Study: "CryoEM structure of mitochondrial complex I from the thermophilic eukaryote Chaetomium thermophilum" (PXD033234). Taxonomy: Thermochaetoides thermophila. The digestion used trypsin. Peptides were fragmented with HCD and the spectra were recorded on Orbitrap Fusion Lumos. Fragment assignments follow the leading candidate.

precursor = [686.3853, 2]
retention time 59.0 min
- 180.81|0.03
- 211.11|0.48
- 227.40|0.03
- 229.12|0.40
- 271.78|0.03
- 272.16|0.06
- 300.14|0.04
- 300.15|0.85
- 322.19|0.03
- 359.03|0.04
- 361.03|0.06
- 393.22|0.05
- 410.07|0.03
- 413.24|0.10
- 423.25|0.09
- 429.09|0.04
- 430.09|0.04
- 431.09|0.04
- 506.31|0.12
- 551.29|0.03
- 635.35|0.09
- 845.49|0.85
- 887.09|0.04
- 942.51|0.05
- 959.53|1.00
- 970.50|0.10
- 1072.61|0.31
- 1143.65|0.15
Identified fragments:
322.19,y2
393.22,y3
506.31,y4
635.35,y5
845.49,y7
423.25,y7 2+
959.53,y8
1072.61,y9
1143.65,y10
229.12,b2
300.15,b3
413.24,b4
942.51,y8-NH3
211.11,b2-H2O
272.16,a3
Best candidate: (+42.01)-SVAINPLELAFR - 99%
Mods: acetylation on the N-terminus
Formula: C63H102N16O18
Theoretical neutral mass: 1370.7558 Da
Organism: Chaetomium thermophilum